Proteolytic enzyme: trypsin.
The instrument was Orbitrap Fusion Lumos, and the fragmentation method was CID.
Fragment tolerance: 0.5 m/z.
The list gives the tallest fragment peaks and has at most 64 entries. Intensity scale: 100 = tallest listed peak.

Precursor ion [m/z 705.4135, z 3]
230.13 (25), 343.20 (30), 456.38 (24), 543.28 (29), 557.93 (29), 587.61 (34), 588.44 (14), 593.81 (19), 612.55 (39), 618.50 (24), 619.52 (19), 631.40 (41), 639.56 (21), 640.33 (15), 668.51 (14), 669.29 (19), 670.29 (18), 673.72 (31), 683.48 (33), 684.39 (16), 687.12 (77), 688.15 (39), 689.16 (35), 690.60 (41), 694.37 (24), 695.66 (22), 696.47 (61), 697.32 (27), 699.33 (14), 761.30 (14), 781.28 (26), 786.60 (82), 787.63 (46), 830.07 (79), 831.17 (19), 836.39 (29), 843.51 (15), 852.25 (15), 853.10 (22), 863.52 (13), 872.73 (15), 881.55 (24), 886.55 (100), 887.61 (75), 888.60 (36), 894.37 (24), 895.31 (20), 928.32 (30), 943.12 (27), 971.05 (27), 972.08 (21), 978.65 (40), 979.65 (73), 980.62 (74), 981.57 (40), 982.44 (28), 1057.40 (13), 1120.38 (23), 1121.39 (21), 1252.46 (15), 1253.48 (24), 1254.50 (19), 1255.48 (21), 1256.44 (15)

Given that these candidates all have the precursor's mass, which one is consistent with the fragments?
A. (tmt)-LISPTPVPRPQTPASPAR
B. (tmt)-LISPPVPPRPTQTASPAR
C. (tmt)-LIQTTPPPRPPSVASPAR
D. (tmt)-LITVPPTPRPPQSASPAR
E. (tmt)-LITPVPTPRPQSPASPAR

Final answer: B, (tmt)-LISPPVPPRPTQTASPAR.

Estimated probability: 99%
Marked peaks:
343.20 y3 or b1
543.28 b3
593.81 b9 2+
699.33 prec-H2O 3+
786.60 y15 2+
830.07 y16 2+
836.39 b6
886.55 y17 2+ or b15 2+
928.32 y9
971.05 b17 2+